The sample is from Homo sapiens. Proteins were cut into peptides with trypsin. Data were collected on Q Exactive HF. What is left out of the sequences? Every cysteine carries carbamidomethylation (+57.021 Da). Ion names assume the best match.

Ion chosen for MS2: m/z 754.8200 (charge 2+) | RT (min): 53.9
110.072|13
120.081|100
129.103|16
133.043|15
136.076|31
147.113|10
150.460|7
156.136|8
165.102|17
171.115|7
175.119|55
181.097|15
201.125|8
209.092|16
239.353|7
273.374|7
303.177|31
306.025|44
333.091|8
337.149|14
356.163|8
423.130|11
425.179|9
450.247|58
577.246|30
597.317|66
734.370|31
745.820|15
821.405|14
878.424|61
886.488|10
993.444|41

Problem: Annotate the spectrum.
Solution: 175.119 y1; 303.177 y2; 450.247 y3; 597.317 y4; 734.370 y5; 821.405 y6; 878.424 y7; 993.444 y8; 577.246 y9(2+); 209.092 b2; 356.163 b3; 181.097 a2; 745.820 parent-18(2+); 110.072 imm(H); 120.081 imm(F); 133.043 imm(C(cam))

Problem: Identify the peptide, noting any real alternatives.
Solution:
1) (pyro)-QPFCDGSHFFQR (confidence 0.99)

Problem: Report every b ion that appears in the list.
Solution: b2 and b3.

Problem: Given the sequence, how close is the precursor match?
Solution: Since the calculated m/z is 754.8224, the error works out to -3.2 ppm.

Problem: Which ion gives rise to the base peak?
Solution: The ion imm(F) gives the peak at m/z 120.081; it corresponds to the immonium ion of phenylalanine.